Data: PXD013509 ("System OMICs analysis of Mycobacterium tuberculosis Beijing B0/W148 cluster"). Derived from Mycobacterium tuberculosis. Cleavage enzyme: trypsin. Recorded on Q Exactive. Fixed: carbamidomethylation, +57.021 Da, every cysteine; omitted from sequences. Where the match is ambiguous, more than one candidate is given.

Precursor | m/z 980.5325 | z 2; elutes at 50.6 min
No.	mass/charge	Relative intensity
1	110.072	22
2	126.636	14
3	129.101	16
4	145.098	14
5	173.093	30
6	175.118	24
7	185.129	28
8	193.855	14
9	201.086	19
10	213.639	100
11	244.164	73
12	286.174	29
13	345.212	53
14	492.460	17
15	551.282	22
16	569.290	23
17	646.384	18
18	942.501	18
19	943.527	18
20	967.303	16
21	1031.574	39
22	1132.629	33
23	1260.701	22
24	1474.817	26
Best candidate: TAIAETLQTGQSLTSITPK (confidence 99%)
Modifications: none
Chemical formula: C84H146N22O31
Mass error: -1.0 ppm
Bonds covered: 9 of 18
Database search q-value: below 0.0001
Residues whose order the peaks leave open: T1-A2, A4-E5, T6-L7, G10-L13, T14-I16, P18-K19
Matched peaks: 145.098 (a2), 173.093 (b2), 185.129 (internal AI), 201.086 (internal AE), 244.164 (y2), 286.174 (b3), 345.212 (y3), 569.290 (b6-18), 646.384 (y6), 1031.574 (y10), 1132.629 (y11), 1260.701 (y12), 1474.817 (y14)